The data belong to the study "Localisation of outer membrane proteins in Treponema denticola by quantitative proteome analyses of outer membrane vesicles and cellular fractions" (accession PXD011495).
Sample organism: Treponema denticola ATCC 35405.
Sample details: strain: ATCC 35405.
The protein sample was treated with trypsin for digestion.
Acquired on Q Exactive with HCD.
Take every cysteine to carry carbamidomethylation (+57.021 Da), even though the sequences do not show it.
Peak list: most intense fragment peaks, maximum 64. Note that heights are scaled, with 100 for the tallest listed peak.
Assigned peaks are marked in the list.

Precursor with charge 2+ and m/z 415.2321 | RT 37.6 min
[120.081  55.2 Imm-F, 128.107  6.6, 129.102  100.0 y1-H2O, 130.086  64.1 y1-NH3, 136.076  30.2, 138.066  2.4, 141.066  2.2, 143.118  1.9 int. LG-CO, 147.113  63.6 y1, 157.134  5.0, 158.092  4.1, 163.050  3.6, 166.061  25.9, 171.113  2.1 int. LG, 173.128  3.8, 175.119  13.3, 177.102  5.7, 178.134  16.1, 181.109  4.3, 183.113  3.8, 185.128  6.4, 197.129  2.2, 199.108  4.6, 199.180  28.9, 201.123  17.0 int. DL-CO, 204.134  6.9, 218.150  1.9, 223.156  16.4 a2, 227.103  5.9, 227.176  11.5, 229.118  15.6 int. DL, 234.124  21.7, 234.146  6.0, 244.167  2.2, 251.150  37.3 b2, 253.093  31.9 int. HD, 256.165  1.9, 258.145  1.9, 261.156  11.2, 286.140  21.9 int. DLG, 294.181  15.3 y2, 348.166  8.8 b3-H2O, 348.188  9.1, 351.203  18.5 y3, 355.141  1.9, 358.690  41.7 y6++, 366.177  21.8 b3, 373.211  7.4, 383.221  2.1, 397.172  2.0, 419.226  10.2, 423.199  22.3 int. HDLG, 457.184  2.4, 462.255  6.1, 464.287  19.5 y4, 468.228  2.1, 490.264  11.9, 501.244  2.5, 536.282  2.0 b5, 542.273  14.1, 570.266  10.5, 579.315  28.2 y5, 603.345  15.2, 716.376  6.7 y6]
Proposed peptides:
1. LHDLGFK | confident, 99%
PTMs: none | Calculated mass: 828.4494 Da | Mass error: +0.3 ppm | Bonds covered: 6 of 6 | Source protein: Chemotaxis protein CheX (cheX, F7IW81) | Organism: Treponema denticola | Neutral mass: 828.450 Da | Order not shown by the fragments: none